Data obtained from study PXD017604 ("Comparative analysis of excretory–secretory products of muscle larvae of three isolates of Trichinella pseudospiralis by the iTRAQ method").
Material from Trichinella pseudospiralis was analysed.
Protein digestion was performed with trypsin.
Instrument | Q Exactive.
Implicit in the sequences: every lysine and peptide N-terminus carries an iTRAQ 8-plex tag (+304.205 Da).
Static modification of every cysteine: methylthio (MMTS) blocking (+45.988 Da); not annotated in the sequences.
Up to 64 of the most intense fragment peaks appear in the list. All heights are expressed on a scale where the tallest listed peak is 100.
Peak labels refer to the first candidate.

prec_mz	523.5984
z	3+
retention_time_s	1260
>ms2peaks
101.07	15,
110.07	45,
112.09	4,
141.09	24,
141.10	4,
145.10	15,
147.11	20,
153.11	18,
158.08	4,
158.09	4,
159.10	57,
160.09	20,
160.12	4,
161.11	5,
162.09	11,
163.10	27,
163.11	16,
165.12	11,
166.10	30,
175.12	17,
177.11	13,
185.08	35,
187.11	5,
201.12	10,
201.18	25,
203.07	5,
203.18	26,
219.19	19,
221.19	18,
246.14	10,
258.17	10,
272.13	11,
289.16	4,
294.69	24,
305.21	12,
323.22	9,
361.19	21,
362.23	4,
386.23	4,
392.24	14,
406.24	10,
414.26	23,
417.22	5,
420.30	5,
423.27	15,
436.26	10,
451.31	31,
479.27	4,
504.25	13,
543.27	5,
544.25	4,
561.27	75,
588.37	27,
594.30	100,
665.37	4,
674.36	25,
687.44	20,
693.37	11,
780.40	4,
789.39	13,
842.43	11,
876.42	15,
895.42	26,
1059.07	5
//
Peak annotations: 101.07 = immonium Q, 112.09 = immonium R-NH3, 158.09 = y1-NH3, 175.12 = y1, 272.13 = y2-NH3, 289.16 = y2, 305.21 = intact tag, 392.24 = b1, 417.22 = y3, 479.27 = b2, 504.25 = y4, 543.27 = y5-H2O, 544.25 = y5-NH3, 561.27 = y5, 594.30 = b3, 674.36 = y6, 693.37 = b4, 780.40 = b5, 789.39 = y7, 876.42 = y8, 895.42 = b6
What it could be:
1. SSDVSDLGSQNR (prob. 99%)
Elemental formula: C55[13C]7H105N20[15N]O26
Precursor mass error: -0.7 ppm
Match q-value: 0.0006
Measured neutral mass: 1567.773 Da
Residues whose order the peaks leave open: none